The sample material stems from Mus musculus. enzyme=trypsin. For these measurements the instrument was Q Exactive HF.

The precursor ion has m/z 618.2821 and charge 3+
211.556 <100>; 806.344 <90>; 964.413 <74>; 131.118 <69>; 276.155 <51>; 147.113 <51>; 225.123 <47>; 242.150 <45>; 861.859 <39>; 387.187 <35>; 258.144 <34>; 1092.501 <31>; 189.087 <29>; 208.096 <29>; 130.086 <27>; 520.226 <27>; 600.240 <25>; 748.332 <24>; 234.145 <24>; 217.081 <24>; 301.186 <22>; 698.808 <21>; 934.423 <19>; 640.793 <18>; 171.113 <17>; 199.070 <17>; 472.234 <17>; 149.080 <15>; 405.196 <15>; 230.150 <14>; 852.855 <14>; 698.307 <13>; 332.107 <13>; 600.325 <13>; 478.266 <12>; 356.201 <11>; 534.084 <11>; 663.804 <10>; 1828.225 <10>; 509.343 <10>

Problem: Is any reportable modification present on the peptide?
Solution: Negative.

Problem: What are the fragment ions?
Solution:
mz,ion
147.113,y(1) +K
276.155,y(2) +E
405.196,y(3) +E
520.226,y(4) +D
748.332,y(6) +EV
964.413,y(8) +SE
1092.501,y(9) +K
640.793,y(11)++ +ST
698.307,y(12)++ +D
806.344,y(14)++ +SE
242.150,b(2) +LQ
130.086,y(1)-NH3
258.144,y(2)-H2O
387.187,y(3)-H2O
861.859,y(15)-NH3++
225.123,b(2)-NH3
301.186,a(3)
189.087,ST internal
199.070,SE-H2O internal
217.081,SE internal
230.150,TK internal
332.107,SED internal
698.808,y(12)++ M+1

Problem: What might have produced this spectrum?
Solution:
#1 LQSEDSTKSEEVDEEK 99%